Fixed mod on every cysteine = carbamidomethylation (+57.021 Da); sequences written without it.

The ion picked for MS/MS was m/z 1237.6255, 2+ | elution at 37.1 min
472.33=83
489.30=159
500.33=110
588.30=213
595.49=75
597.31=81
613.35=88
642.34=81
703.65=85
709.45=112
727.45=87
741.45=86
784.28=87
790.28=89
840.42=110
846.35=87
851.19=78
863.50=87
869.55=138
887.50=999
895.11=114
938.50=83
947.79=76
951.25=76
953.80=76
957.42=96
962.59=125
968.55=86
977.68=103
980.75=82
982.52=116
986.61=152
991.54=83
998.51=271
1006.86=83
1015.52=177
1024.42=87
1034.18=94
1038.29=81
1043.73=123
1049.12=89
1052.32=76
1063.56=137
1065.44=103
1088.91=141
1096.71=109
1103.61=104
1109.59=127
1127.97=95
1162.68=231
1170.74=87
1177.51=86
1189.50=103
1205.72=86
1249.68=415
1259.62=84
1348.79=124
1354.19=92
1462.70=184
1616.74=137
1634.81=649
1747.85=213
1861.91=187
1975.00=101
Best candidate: VETGILNIGDNVSFQPSDVGGEVK
Probability: 99%
Other contenders: -
Modified residues: none
Formula: C107H172N28O39
Calculated mass: 2473.2336 Da
Precursor mass error: +1.1 ppm
Matched intensity: 57%
Cleavages seen: 13 of 23
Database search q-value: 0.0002
Identified fragments:
* 472.33 = a5
* 489.30 = y5
* 500.33 = b5
* 588.30 = y6
* 595.49 = b6-18
* 613.35 = b6
* 709.45 = b7-18
* 727.45 = b7
* 790.28 = y8
* 840.42 = b8
* 869.55 = a9
* 887.50 = y9
* 998.51 = y10-17
* 1015.52 = y10
* 1109.59 = b11-17
* 1162.68 = y11
* 1249.68 = y12
* 1348.79 = y13
* 1462.70 = y14
* 1616.74 = y16-18
* 1634.81 = y16
* 1747.85 = y17
* 1861.91 = y18
* 1975.00 = y19

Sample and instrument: The peptides result from digestion with trypsin. Tandem mass spectra were obtained on Orbitrap Fusion Lumos. Fragment m/z values are accurate only to about 0.5.